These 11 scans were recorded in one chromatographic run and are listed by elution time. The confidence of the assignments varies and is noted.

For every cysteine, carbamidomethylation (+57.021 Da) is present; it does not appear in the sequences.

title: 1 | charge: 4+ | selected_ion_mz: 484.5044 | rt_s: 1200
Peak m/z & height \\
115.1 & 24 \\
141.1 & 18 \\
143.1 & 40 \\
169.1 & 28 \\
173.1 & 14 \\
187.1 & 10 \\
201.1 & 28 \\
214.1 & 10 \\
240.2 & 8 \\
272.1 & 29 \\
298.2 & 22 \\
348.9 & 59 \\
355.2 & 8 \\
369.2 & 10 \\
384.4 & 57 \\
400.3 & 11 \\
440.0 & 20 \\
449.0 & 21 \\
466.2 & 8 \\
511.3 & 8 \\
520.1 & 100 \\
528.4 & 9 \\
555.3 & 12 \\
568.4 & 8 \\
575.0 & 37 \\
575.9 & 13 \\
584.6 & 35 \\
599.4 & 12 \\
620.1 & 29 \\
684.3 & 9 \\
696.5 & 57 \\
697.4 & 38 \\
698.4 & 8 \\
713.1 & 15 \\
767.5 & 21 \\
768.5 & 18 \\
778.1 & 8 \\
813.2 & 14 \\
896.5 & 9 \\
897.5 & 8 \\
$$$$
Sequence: unknown
Precursor neutral mass: 1933.988 Da

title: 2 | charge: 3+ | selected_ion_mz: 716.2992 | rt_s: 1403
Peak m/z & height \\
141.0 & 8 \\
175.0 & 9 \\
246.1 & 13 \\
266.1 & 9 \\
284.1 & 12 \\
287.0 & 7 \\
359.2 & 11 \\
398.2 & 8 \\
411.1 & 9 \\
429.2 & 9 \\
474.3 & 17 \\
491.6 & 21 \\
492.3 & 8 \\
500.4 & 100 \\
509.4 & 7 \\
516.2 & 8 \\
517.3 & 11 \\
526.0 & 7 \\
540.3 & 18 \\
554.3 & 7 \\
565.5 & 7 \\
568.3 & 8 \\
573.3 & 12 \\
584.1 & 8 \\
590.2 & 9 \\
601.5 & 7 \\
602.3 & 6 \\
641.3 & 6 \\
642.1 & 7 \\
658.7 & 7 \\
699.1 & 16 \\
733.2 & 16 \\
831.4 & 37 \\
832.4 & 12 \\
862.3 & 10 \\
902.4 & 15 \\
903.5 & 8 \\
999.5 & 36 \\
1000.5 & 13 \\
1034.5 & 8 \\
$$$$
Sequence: HQYSGCEN[Deamidated]GNPADNQDIAR
Confidence in the match: moderate
Close rivals: HQYSGCENGN[Deamidated]PADNQDIAR (very weak)
Precursor neutral mass: 2145.876 Da
Annotated peaks (best match): y1 175.0; y2 246.1; b2 266.1; y3 359.2; b3-H2O 411.1; b3 429.2; y4 474.3; y9^2+ 500.4; b4 516.2; b5 573.3; b12^2+ 658.7; b6 733.2; y7 831.4; y7 isotope 832.4; b7 862.3; y8 902.4; y8 isotope 903.5; y9 999.5; y9 isotope 1000.5; b9 1034.5

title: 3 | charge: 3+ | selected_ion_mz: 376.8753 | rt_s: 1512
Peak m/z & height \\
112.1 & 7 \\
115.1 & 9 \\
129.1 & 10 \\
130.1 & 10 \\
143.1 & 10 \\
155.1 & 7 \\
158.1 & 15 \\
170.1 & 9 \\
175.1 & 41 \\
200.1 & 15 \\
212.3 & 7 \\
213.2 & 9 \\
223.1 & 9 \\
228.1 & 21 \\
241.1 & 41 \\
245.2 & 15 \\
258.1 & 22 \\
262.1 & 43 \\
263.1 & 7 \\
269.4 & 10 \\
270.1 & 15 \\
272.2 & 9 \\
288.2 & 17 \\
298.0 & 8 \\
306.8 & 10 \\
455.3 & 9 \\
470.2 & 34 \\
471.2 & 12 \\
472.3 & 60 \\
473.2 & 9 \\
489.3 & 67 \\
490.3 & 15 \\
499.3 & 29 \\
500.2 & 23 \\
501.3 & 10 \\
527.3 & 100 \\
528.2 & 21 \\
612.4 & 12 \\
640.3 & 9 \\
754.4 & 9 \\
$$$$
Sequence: TRPN[Deamidated]GLNLSR
Confidence in the match: very strong
Close rivals: none
Mods: deamidation on N4
Calculated monoisotopic mass: 1127.6047 Da
Precursor mass error: -0.6 ppm
Explained intensity: 63%
Precursor neutral mass: 1127.604 Da
Residues the ladder does not order: T1-R2, P3-N4
Annotated peaks: y1-NH3 158.1; y1 175.1; b2-NH3 241.1; y4^2+ or y2-NH3 245.2; b2 258.1; y2 262.1; b4 470.2; y4-NH3 472.3; y4-NH3 isotope 473.2; y4 489.3; y4 isotope 490.3; b5 527.3; b5 isotope 528.2; b6 640.3; b7 754.4

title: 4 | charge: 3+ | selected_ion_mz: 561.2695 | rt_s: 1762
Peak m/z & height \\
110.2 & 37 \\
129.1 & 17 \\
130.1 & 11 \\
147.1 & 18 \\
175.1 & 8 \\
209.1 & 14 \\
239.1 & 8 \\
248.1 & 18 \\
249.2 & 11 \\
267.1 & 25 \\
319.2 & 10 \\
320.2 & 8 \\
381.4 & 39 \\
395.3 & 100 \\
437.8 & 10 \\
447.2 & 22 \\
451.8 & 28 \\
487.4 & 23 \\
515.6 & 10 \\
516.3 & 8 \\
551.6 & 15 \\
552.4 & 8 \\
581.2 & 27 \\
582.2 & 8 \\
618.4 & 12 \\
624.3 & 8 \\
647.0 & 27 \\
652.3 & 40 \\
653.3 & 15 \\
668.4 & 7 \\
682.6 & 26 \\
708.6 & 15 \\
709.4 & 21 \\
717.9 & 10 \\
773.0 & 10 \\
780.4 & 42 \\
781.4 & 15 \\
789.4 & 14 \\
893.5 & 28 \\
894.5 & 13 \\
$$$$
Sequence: no peptide assigned
Precursor neutral mass: 1680.787 Da

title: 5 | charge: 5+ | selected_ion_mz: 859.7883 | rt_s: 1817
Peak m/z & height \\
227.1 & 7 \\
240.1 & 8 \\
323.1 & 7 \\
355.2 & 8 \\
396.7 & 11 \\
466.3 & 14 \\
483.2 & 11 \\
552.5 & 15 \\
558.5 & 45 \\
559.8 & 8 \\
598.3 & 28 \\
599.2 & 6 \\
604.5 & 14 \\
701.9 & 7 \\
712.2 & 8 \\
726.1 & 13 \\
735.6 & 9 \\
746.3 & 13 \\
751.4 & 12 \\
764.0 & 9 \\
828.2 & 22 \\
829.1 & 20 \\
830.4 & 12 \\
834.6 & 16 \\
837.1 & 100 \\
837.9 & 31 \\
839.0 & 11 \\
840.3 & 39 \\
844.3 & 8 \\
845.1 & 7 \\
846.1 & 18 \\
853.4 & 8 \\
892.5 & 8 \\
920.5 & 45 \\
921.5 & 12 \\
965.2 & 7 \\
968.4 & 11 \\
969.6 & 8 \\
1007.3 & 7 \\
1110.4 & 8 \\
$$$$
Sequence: NERPTPPQPEQQQDM[Oxidation]PGQTEAMDPRPDHGEHSYVGHGK as its M+1 isotope
Confidence in the match: very weak
Close rivals: NERPTPPQPEQQQDMPGQTEAM[Oxidation]DPRPDHGEHSYVGHGK as its M+1 isotope (very weak)
Precursor neutral mass: 4293.905 Da (M+1 peak)
Annotated peaks (best match): b2-NH3 227.1; y3-H2O 323.1; b7^2+ 396.7; b5 598.3; b5 isotope 599.2; y11^2+ 604.5; b12^2+ 701.9; y15^2+ 837.1; a8 892.5; b8 920.5; b8 isotope 921.5; y20^2+ 1110.4

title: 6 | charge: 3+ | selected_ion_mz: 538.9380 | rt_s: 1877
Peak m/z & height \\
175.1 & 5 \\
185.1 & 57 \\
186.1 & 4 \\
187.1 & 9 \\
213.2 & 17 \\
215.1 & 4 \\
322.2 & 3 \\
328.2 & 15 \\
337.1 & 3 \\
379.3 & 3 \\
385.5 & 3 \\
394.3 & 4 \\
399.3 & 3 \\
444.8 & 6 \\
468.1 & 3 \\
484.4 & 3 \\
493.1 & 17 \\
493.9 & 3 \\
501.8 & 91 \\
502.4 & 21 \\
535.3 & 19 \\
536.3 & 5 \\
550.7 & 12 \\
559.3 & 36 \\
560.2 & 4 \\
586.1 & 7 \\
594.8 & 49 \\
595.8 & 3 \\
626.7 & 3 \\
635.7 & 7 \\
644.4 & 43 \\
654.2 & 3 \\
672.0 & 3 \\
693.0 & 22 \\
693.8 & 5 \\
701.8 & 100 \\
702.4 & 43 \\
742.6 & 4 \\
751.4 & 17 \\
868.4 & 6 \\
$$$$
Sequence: LVDVAN[Deamidated]NTHDGRFR
Confidence in the match: moderate
Close rivals: LVDVANN[Deamidated]THDGRFR (very weak)
Precursor neutral mass: 1613.792 Da
Annotated peaks (best match): y1 175.1; a2 185.1; b2 213.2; y2 322.2; b3 328.2; y6^2+ 394.3; a4 399.3; y7^2+ 444.8; y8-H2O^2+ or y8-NH3^2+ 493.1; y8^2+ 501.8; y4 535.3; y4 isotope 536.3; y9-NH3^2+ or y9-H2O^2+ 550.7; y9^2+ 559.3; y10^2+ 594.8; y11^2+ 644.4; y12-H2O^2+ 693.0; y12^2+ 701.8; y13^2+ 751.4

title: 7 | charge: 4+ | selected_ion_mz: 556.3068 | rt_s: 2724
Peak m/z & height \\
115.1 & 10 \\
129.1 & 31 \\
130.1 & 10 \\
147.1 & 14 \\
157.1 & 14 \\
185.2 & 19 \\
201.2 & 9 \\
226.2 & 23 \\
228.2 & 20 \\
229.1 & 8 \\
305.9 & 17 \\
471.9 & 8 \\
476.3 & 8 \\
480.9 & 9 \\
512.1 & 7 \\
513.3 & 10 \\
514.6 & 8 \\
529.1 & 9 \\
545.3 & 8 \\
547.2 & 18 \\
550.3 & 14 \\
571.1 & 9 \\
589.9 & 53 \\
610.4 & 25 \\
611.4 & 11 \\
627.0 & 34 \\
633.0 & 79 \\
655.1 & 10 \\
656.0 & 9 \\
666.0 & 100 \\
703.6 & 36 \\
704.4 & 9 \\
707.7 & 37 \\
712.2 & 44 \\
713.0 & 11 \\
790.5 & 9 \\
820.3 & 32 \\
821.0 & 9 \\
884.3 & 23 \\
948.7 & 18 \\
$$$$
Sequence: [Carbamyl]-ALVEGAPKPVKEGIAKDEAEK
Confidence in the match: moderate
Close rivals: none
Precursor neutral mass: 2221.198 Da
Annotated peaks: b1 115.1; y1-H2O 129.1; y1 147.1; b2 228.2; y4 476.3; y9^2+ 480.9; b5 513.3; y10^2+ 545.3; y15^3+ 547.2; y17^3+ 589.9; y18^3+ 633.0; y19^3+ 666.0; y20^3+ 703.6; y13^2+ 707.7; y7 790.5; y15^2+ 820.3; y17^2+ 884.3; y18^2+ 948.7

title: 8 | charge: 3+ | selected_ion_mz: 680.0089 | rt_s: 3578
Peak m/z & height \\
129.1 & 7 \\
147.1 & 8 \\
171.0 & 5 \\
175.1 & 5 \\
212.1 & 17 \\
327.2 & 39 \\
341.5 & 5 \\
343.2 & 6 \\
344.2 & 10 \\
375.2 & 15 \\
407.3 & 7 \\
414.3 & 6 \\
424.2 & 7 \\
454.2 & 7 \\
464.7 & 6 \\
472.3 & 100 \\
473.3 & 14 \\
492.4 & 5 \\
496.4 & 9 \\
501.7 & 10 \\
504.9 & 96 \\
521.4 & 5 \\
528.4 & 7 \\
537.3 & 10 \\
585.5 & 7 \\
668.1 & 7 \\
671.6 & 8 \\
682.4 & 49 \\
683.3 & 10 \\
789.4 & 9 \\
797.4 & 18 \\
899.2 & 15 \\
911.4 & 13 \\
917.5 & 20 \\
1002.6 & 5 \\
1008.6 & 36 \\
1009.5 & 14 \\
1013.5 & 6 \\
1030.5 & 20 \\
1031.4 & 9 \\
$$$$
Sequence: AGITCNKN[Deamidated]GIPNDPLPPMK
Confidence in the match: moderate
Close rivals: AGITCN[Deamidated]KNGIPNDPLPPMK (very weak)
Precursor neutral mass: 2037.005 Da
Annotated peaks (best match): y1 147.1; b4 343.2; y3 375.2; y4-H2O 454.2; y4 472.3; y4 isotope 473.3; y9^2+ 504.9; y5 585.5; y6 682.4; y6 isotope 683.3; y7 797.4; y16^2+ 899.2; y8 911.4; b9 917.5; y9 1008.6; y9 isotope 1009.5; b10-NH3 1013.5; b10 1030.5; b10 isotope 1031.4

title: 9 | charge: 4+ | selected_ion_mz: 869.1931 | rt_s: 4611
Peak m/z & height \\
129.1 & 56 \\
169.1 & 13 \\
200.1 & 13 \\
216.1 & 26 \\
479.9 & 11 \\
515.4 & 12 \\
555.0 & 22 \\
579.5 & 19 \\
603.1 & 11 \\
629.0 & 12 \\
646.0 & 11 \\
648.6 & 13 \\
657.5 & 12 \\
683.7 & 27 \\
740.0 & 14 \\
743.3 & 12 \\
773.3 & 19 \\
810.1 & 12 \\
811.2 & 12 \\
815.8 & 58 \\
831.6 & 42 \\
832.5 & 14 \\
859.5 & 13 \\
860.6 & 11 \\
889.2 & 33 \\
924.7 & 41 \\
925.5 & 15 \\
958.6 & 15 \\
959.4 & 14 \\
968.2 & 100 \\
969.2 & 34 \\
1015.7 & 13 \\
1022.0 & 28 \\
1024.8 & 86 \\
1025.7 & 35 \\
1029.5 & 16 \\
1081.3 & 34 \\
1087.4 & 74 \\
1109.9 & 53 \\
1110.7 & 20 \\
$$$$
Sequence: SKPVSGSSEVAQVGIISAN[Deamidated]GDREVGEKIAEAMEK
Confidence in the match: moderate
Close rivals: none
Precursor neutral mass: 3472.743 Da
Annotated peaks: y1-H2O 129.1; b2 216.1; b10^2+ 479.9; b11^2+ 515.4; b12^2+ 579.5; y11^2+ 603.1; b13^2+ 629.0; y18^3+ 646.0; b14^2+ 657.5; y19^3+ 683.7; y21^3+ 740.0; y22^3+ or y7-H2O 773.3; y23^3+ 815.8; y15^2+ 831.6; b9 859.5; y16^2+ 889.2; y17^2+ 924.7; b10 958.6; y18^2+ 968.2; y19^2+ 1024.8; b11 1029.5; y20^2+ 1081.3; y21^2+ 1109.9

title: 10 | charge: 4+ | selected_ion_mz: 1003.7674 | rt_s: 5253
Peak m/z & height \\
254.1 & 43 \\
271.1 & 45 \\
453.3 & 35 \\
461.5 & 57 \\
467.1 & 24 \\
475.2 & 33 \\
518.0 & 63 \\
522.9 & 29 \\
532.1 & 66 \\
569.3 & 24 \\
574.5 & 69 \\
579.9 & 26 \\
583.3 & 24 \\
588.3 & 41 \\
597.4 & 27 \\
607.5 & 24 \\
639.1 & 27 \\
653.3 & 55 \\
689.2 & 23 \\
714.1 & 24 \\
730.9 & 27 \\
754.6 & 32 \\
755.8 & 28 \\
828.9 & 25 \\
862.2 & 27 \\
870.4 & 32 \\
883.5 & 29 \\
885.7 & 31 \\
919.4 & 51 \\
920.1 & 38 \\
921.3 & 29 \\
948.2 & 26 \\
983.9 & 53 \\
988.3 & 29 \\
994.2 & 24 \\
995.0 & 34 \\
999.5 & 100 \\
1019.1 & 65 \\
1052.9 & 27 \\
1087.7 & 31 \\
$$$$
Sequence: NRPIKNLLILQGFSQDGAAWNGGTIYNAEDGKTYSAK as its M+1 isotope
Confidence in the match: strong
Close rivals: none
Mods: none
Calculated monoisotopic mass: 4010.0286 Da
Explained intensity: 35%
Precursor neutral mass: 4011.040 Da (M+1 peak)
Residues the ladder does not order: N1-R2, P3-L8, Q11-Q15, W20-K32, T33-K37
Annotated peaks: b2 271.1; b8^2+ 475.2; b9^2+ 532.1; y5 569.3; b10^2+ 588.3; b13^2+ or y7 754.6; b15^2+ 862.2; b16^2+ 919.4; b17^2+ 948.2; b18^2+ or y28^3+ 983.9; y18^2+ 988.3; b19^2+ 1019.1; y21^2+ 1087.7

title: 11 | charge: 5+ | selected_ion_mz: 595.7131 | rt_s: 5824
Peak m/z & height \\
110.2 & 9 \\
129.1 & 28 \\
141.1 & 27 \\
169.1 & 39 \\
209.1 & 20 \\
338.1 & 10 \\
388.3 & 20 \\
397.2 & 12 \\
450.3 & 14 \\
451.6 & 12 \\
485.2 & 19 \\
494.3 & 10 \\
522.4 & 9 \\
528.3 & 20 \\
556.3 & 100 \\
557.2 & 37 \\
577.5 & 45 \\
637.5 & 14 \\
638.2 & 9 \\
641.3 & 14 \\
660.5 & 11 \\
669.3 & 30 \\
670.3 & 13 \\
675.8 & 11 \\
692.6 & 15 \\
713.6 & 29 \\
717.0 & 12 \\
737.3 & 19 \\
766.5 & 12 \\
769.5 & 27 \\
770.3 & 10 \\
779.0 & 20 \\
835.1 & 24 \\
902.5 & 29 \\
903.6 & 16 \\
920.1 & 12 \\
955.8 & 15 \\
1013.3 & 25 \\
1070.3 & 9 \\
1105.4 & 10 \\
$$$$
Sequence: HAEFAIPALDAGIHVLCEKPLE[Methyl]VSSEK
Confidence in the match: moderate
Close rivals: HAEFAIPALDAGIHVLCEKPLEVSSE[Methyl]K (very weak)
Precursor neutral mass: 2973.529 Da
Annotated peaks (best match): y1-H2O 129.1; b2 209.1; b3 338.1; y4 450.3; b4 485.2; a5 528.3; b5 556.3; b5 isotope 557.2; y17^3+ 637.5; y11^2+ 660.5; b6 669.3; b6 isotope 670.3; y18^3+ 675.8; b14-H2O^2+ or y19^3+ 713.6; y12^2+ 717.0; y20^3+ 737.3; b7 or y13^2+ 766.5; y21^3+ 769.5; y14^2+ 835.1; y8 902.5; y8 isotope 903.6; y16^2+ 920.1; y17^2+ 955.8; y18^2+ 1013.3; y20^2+ 1105.4

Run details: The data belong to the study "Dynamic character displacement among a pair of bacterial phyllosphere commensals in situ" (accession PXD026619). Species in the dataset: Rhizobium sp. Leaf68 and Sphingomonas sp. Leaf257. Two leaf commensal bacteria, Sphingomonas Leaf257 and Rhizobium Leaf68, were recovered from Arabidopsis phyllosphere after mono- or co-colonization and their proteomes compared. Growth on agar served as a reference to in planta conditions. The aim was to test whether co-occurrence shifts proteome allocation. Cell pellets lysed in urea with sonication, reduced, alkylated, trypsin digested, C18 desalted; analysed by nanoUPLC on Orbitrap Fusion Tribrid, 3% ACN/0.1% FA resolubilization. The proteins underwent trypsin digestion. Mass spectrometer Orbitrap Fusion, fragmentation HCD. Fragments were measured at unit resolution, so match them within 0.5 m/z.